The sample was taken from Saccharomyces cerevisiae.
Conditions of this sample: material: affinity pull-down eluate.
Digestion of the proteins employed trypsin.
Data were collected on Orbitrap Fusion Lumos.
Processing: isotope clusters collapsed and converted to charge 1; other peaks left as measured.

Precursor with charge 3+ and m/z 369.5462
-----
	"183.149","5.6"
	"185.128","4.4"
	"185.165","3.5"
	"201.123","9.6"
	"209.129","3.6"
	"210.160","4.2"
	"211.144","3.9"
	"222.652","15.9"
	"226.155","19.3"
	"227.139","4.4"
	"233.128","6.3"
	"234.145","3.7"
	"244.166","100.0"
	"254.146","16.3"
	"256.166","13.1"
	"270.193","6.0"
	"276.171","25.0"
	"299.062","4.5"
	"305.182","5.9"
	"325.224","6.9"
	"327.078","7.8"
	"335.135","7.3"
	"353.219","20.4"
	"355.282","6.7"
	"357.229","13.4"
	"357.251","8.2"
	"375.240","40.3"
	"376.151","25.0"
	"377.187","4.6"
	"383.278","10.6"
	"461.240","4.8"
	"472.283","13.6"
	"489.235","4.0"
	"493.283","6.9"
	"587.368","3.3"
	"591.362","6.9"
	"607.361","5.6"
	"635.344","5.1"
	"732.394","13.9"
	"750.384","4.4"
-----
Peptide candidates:
1) FKVPYDIPK [very strong]
PTMs: none
Theoretical neutral mass: 1105.6172 Da
Intensity explained: 58%
Bonds covered: 4 of 8
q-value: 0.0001
From protein: PAB1-binding protein 1 (PBP1, P53297)
Protein positions: 394-402
Species: Saccharomyces cerevisiae
Neutral mass: 1105.617 Da
Residues the ladder does not order: F1-K2, P4-D6, P8-K9
Ion assignments:
244.17,y2
357.25,y3
732.39,y6
276.17,b2
375.24,b3
750.38,b6
226.16,y2-H2O
227.14,y2-NH3
357.23,b3-H2O
183.15,internal-IP-CO
211.14,internal-IP
325.22,internal-KVP
376.15,internal-PYD
489.24,internal-PYDI